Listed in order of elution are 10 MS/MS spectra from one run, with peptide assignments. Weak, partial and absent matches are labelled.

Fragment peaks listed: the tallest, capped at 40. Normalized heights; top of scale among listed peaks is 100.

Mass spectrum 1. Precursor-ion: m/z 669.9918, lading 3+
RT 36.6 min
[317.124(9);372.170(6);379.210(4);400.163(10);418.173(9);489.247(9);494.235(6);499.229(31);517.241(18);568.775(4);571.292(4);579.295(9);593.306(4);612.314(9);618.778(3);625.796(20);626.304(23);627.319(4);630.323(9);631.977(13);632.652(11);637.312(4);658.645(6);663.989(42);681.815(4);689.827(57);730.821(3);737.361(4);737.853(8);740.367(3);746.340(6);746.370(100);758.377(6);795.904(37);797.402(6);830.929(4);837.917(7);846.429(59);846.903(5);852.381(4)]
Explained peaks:
* 746.370 = y13++
* 846.429 = y15++
* 689.827 = y12++
* 663.989 = precursor-H2O+++
* 795.904 = y14++
* 499.229 = b5-H2O
* 625.796 = y11++
* 517.241 = b5
* 631.977 = y16+++
* 400.163 = b4-H2O
* 612.314 = b6-H2O
* 489.247 = a5
* 630.323 = b6
* 418.173 = b4
* 317.124 = b3
* 737.853 = y13-NH3++
* 837.917 = y15-NH3++
* 494.235 = y4
* 758.377 = b7
* 737.361 = y7
* 852.381 = y8
* 568.775 = y10++
* 379.210 = y3
* 593.306 = y5
* 740.367 = b7-H2O
Best candidate: GGW[Oxidation]TVIQNRQDGSVDFGR (confidence 0.70)

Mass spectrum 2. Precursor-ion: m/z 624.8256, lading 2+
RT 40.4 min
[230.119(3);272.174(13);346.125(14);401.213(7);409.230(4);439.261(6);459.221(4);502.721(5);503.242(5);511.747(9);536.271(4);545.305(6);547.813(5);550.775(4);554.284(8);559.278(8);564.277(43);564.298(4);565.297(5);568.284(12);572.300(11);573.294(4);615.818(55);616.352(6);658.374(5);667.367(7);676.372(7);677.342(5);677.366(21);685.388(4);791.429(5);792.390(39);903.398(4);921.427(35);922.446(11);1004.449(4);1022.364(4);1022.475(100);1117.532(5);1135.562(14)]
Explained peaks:
* 1022.475 = y8
* 615.818 = precursor-H2O++
* 564.277 = y4
* 792.390 = y6
* 921.427 = y7
* 677.366 = y5
* 346.125 = TED internal
* 1135.562 = y9
* 272.174 = y2
* 568.284 = y9++
* 572.300 = b5
* 511.747 = y8++
* 554.284 = b5-H2O
* 559.278 = y9-H2O++
* 401.213 = y3
* 667.367 = b6-H2O
* 439.261 = b4-H2O
* 1117.532 = y9-H2O
* 1004.449 = y8-H2O
* 685.388 = b6
Best candidate: LLTEDIYQ[Deamidated]PR (confidence 0.99)
Share of listed intensity explained: 80%
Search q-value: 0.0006
Residues the ladder does not order: P9-R10

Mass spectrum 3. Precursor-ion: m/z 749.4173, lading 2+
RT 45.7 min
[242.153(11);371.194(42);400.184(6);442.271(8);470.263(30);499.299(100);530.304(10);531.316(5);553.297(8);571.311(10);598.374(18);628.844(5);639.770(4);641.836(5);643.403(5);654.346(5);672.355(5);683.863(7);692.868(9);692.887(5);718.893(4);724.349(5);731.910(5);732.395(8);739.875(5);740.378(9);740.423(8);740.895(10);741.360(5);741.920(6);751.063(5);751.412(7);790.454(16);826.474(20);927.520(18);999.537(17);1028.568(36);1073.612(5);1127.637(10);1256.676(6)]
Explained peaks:
* 499.299 = y5
* 371.194 = b3
* 1028.568 = y10
* 470.263 = b4
* 826.474 = y8
* 927.520 = y9
* 598.374 = y6
* 999.537 = b9
* 242.153 = b2
* 1127.637 = y11
* 571.311 = b5
* 740.895 = precursor-NH3++
* 692.868 = y13++
* 553.297 = b5-H2O
* 740.423 = precursor-H2O++
* 683.863 = y13-H2O++
* 1256.676 = y12
* 628.844 = y12++
* 672.355 = b6
* 654.346 = b6-H2O
Best candidate: IQEVTTS[Formyl]LVPGAVR (confidence 0.90)
Share of listed intensity explained: 74%
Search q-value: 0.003
Residues the ladder does not order: S7-L8, P10-R14

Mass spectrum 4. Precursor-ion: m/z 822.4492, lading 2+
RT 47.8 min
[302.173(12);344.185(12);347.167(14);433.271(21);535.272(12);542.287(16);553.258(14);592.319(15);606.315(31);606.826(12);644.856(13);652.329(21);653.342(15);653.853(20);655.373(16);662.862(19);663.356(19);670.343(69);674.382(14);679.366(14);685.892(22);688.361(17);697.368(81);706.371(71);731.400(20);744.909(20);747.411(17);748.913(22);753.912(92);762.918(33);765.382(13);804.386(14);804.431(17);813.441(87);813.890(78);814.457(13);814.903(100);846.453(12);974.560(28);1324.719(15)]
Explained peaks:
* 753.912 = b15-H2O++
* 813.441 = precursor-H2O++
* 697.368 = b14-H2O++
* 706.371 = b14++
* 670.343 = b7
* 762.918 = b15++
* 606.315 = b12++
* 974.560 = y9
* 748.913 = y15-H2O++
* 685.892 = y13++
* 652.329 = b7-H2O
* 433.271 = y4
* 731.400 = y7-H2O
* 653.853 = b13-H2O++
* 662.862 = b13++
* 1324.719 = b13
* 553.258 = b6-H2O
* 302.173 = y3-H2O
* 846.453 = y8
Best candidate: ESGPSLVKPSQTLSLT (confidence 0.85)
Share of listed intensity explained: 60%
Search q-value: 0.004
Termini: one end was not made by the enzyme
Residues the ladder does not order: E1-G3, P4-V7, P9-T12

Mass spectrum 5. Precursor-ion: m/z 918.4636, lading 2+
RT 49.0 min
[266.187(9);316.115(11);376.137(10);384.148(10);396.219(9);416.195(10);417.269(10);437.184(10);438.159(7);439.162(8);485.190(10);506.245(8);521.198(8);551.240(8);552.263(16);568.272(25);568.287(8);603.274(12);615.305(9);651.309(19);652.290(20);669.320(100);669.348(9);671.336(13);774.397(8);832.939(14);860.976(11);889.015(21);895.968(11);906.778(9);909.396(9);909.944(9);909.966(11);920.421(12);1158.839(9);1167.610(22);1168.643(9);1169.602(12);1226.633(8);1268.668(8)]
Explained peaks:
* 669.320 = b7
* 568.272 = b6
* 1167.610 = y10
* 652.290 = b7-NH3
* 651.309 = b7-H2O
* 384.148 = b4
* 437.184 = b5-H2O
* 909.944 = precursor-NH3++
* 551.240 = b6-NH3
* 1268.668 = y11
* 438.159 = b5-NH3
Best candidate: DGPNALTPPPTTPEW[Oxidation]VK (confidence 0.30)

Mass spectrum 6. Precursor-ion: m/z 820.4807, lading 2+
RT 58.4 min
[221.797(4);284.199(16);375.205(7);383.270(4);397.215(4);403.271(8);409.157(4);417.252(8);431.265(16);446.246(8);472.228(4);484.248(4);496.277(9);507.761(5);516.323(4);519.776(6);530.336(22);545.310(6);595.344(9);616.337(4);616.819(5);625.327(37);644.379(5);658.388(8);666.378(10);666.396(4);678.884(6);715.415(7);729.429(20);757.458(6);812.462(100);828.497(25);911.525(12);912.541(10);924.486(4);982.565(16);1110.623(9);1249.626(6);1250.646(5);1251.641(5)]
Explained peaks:
* 812.462 = y9-H2O
* 729.429 = y8
* 284.199 = b3
* 431.265 = y5
* 982.565 = b11
* 911.525 = b10
* 658.388 = y7
* 678.884 = y15++
* 545.310 = y6
Best candidate: ALVALGAVDTALNAVGGK (confidence 0.35)

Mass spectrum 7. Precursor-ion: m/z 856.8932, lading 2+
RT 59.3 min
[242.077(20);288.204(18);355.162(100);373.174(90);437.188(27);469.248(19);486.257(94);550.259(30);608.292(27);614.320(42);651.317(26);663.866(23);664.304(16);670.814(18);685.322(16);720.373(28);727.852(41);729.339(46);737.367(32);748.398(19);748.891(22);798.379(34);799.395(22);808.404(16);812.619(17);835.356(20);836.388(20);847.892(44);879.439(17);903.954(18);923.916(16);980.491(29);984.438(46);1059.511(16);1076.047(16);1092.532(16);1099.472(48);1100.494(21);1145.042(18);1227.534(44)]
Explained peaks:
* 355.162 = b3-H2O
* 486.257 = b4
* 373.174 = b3
* 1099.472 = y9
* 984.438 = y8
* 729.339 = b6
* 1227.534 = y10
* 847.892 = precursor-H2O++
* 614.320 = b5
* 798.379 = y6
* 550.259 = y4
* 651.317 = y5
* 242.077 = b2-H2O
* 670.814 = y11++
* 288.204 = y2
Best candidate: [Carbamidomethyl]-DSLLQDGEFTM[Oxidation]DLR (confidence 0.75)

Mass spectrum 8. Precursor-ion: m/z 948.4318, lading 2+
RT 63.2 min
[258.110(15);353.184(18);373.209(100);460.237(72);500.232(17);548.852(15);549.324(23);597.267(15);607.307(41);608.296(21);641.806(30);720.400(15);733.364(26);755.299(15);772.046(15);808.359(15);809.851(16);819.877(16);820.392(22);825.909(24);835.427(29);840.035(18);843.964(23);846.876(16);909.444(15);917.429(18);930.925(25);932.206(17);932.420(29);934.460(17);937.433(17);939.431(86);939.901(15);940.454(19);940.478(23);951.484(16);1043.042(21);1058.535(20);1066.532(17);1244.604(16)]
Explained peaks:
* 373.209 = y3
* 939.431 = precursor-H2O++
* 460.237 = y4
* 607.307 = y5
* 932.420 = b8
* 835.427 = y7
* 353.184 = b3-H2O
* 500.232 = b4
* 819.877 = y14++
* 258.110 = b2
* 939.901 = precursor-NH3++
* 720.400 = y6
Best candidate: EQLQ[Deamidated]DM[Oxidation]GLEDLFSPEK (confidence 0.90)
Share of listed intensity explained: 46%
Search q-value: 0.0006
Residues the ladder does not order: E1-Q2, L3-Q4, D5-L8, P14-K16

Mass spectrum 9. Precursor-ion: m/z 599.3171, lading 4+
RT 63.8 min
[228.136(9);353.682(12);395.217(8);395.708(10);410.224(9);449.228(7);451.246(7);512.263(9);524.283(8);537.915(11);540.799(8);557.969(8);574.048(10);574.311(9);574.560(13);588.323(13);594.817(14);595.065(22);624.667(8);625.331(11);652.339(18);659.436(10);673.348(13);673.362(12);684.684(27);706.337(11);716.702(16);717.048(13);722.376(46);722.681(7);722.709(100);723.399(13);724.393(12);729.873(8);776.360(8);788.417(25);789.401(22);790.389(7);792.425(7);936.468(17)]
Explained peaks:
* 788.417 = y13++
* 789.401 = y6
* 595.065 = precursor-NH3++++
* 652.339 = y5
* 936.468 = y7
* 594.817 = precursor-H2O++++
* 353.682 = b6++
* 673.362 = b12++
* 410.224 = b7++
* 512.263 = NIFH internal
* 524.283 = y4
Best candidate: T[Dehydrated]KLEDHLEGIINIFHQYSVR (confidence 0.15); TKLE[Dehydrated]DHLEGIINIFHQYSVR (confidence 0.15); TKLED[Dehydrated]HLEGIINIFHQYSVR (confidence 0.10)

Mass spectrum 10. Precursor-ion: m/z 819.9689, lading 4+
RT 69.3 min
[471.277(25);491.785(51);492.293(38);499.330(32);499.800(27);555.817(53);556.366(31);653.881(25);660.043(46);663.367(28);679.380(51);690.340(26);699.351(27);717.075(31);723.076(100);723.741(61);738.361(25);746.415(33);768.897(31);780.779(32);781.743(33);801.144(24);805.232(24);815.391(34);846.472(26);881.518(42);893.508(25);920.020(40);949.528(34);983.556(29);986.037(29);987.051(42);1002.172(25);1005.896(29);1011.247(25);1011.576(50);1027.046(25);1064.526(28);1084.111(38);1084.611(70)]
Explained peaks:
* 723.076 = y20+++
* 1084.611 = y20++ isotope
* 555.817 = b9++
* 491.785 = y9++
* 881.518 = y8
* 920.020 = b16++
* 1084.111 = y20++
* 746.415 = b13++
* 499.330 = y4
* 986.037 = y18++
* 663.367 = y12++
* 699.351 = b6
* 846.472 = b15++
* 893.508 = y16++
* 653.881 = b11++
Best candidate: VFTVDHK[Carbamidomethyl]LLPVGQTVFITIETPDGIPVKR (confidence 0.15); VFTVDH[Carbamidomethyl]KLLPVGQTVFITIETPDGIPVKR (confidence 0.15); [Carbamidomethyl]-VFTVDHKLLPVGQTVFITIETPDGIPVKR (confidence 0.05)

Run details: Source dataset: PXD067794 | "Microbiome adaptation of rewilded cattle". The sample was sourced from Bos taurus. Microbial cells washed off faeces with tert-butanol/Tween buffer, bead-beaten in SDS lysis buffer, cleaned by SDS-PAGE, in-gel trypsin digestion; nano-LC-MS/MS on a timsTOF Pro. Experimental condition: material: feces; setting: rewilded free-ranging herd, forest and coastal foraging; extract: microbial cell protein, in-gel tryptic digest. Cleavage enzyme: trypsin. Instrument used: timsTOF Pro.